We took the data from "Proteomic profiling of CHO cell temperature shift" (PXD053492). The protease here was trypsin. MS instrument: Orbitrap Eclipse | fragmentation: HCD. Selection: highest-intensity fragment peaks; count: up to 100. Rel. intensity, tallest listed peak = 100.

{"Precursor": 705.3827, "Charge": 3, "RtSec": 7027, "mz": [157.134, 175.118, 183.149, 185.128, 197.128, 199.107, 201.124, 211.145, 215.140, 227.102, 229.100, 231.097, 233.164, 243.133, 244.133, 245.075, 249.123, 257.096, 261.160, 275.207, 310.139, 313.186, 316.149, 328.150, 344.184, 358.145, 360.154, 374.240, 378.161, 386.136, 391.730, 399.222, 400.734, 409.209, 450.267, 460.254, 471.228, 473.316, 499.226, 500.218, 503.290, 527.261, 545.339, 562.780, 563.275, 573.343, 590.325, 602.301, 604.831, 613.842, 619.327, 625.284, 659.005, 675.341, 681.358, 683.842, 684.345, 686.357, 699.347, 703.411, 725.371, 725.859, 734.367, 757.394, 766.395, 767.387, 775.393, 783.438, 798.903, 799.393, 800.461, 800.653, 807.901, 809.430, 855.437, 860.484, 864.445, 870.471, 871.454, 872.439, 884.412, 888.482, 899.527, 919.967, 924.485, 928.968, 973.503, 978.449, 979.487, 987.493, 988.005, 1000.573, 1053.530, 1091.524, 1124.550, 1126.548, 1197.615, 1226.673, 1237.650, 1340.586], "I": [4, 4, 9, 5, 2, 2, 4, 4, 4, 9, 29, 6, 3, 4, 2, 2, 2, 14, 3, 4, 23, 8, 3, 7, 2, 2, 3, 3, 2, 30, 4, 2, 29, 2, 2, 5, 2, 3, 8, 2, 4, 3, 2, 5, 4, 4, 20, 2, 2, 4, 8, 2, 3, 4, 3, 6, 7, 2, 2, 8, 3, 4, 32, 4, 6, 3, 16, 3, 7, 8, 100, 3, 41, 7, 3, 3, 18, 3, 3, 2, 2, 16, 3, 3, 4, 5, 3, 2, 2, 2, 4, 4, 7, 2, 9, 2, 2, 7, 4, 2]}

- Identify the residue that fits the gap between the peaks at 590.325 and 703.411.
  That is a gap of 113.086, so it matches leucine or isoleucine (L/I) (residue mass 113.084).

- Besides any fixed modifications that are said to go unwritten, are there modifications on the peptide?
  None.

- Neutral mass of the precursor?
  Computed: 2113.126 Da. Method: (m/z − 1.00728) × 3.

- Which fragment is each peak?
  [(175.118, "y1"), (503.290, "y4"), (590.325, "y5"), (703.411, "y6"), (800.461, "y7"), (400.734, "y7++"), (899.527, "y8"), (450.267, "y8++"), (1000.573, "y9"), (1226.673, "y11"), (613.842, "y11++"), (185.128, "b2"), (313.186, "b3"), (460.254, "b4"), (573.343, "b5"), (775.393, "b7"), (888.482, "b8"), (783.438, "y7-NH3"), (391.730, "y7-H2O++"), (604.831, "y11-H2O++"), (757.394, "b7-H2O"), (870.471, "b8-H2O"), (871.454, "b8-NH3"), (1197.615, "b11-H2O"), (157.134, "a2"), (860.484, "a8"), (310.139, "int PET-H2O"), (316.149, "int LSD"), (328.150, "int PET"), (399.222, "int PLST")]

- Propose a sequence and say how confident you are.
    IAQFLSDIPETVPLSTINR (99%)